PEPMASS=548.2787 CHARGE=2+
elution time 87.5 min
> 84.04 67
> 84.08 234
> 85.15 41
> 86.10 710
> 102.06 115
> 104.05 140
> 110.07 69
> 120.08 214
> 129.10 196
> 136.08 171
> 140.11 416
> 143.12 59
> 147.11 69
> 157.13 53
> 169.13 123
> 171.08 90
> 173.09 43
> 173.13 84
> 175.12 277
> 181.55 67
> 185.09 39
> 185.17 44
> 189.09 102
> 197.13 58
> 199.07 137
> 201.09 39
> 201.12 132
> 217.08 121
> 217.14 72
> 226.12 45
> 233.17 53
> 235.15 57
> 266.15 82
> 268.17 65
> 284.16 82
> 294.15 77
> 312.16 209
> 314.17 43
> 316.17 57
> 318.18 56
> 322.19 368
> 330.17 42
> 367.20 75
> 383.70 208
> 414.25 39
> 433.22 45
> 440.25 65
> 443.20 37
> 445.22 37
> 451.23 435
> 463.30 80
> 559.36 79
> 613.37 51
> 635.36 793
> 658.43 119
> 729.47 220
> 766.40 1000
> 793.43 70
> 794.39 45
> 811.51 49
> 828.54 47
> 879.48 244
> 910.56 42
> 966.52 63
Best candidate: ESIMK(prop)EFR
Match confidence: 0.90
Calculated monoisotopic mass: 1094.5430 Da
Precursor error: -0.2 ppm
Matched intensity: 64%
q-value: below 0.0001
Taxon: Homo sapiens
Peak assignments:
84.04 → imm(E-H2O)
86.10 → imm(L/I)
102.06 → a1
104.05 → imm(M)
120.08 → imm(F)
173.13 → internal SI-CO
175.12 → y1
189.09 → a2
199.07 → b2-H2O
201.12 → internal SI
217.08 → b2
312.16 → b3-H2O
314.17 → internal K(prop)E
316.17 → internal MK(prop)
318.18 → y4^2+
322.19 → y2
330.17 → b3
383.70 → y5^2+
433.22 → y3-H2O
440.25 → y6^2+
443.20 → b4-H2O
445.22 → internal MK(prop)E
451.23 → y3
635.36 → y4
766.40 → y5
879.48 → y6
966.52 → y7

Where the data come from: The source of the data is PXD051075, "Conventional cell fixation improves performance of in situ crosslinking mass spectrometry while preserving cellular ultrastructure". The study covers Escherichia coli and Homo sapiens. Cleaved with trypsin. Instrument: Orbitrap Eclipse (fragmentation by HCD).